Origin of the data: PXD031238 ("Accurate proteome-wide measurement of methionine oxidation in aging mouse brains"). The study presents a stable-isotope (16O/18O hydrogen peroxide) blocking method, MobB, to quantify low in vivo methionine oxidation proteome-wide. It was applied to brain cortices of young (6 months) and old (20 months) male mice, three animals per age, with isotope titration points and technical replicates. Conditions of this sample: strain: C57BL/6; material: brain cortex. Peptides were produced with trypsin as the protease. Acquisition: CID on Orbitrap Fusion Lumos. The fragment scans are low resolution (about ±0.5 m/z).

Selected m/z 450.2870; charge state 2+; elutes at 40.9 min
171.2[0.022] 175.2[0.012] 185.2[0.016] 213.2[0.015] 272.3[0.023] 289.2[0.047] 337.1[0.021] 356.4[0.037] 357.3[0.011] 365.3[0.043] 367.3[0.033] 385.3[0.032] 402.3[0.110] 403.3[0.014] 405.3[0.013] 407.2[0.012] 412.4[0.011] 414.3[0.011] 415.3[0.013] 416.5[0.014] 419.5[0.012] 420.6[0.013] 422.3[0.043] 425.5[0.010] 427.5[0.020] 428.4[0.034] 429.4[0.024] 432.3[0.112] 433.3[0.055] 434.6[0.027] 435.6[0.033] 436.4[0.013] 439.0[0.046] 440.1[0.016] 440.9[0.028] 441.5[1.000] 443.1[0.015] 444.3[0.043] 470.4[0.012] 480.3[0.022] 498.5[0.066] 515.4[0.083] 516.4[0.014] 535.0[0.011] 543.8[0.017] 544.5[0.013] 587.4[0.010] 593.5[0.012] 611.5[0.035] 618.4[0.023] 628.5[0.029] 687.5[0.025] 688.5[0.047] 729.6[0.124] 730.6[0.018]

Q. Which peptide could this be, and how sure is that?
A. VATLLLNR
Confidence in the match: confident

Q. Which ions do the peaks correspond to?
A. y2 at 289.2, y3 at 402.3, y4 at 515.4, y5 at 628.5, y6 at 729.6, y6++ at 365.3, b2 at 171.2, b5 at 498.5, b4-H2O at 367.3, b5-H2O at 480.3, precursor-H2O++ at 441.5, y3 isotope at 403.3, y4 isotope at 516.4, y6 isotope at 730.6

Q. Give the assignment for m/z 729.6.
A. The peak at m/z 729.6 is assigned to y6, which represents the last 6 residues (TLLLNR), charge 1+.